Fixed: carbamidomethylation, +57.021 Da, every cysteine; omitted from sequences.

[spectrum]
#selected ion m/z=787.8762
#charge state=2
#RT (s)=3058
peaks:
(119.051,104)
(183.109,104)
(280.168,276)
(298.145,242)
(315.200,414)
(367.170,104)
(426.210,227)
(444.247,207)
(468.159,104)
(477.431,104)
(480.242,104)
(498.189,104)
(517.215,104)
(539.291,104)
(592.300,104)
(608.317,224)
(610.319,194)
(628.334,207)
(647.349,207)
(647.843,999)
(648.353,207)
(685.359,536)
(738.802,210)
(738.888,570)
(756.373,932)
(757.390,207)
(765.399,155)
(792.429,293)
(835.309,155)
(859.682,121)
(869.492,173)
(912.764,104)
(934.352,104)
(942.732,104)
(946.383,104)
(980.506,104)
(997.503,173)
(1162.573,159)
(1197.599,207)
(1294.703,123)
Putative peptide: S(ph)LPAEQLAGPSEPAK
Match probability: 99%
Modified residues: phosphorylation on S1
Calculated mass: 1573.7389 Da
Share of listed intensity explained: 52%
Neutral mass: 1573.738 Da
Peak labels: 280.17 -> b3-H3PO4; 315.20 -> y3; 444.25 -> y4; 480.24 -> b5-H3PO4; 608.32 -> b6-H3PO4; 610.32 -> y6-H2O; 628.33 -> y6; 647.84 -> y13++; 685.36 -> y7; 738.89 -> precursor-H3PO4++; 792.43 -> b8-H3PO4; 869.49 -> y9; 980.51 -> y10-NH3; 1162.57 -> b12-H3PO4; 1197.60 -> y12

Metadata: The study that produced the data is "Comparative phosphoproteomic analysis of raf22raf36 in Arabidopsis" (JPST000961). Biological source: Arabidopsis thaliana. Peptides were generated by digestion with trypsin. The data come from TripleTOF 5600.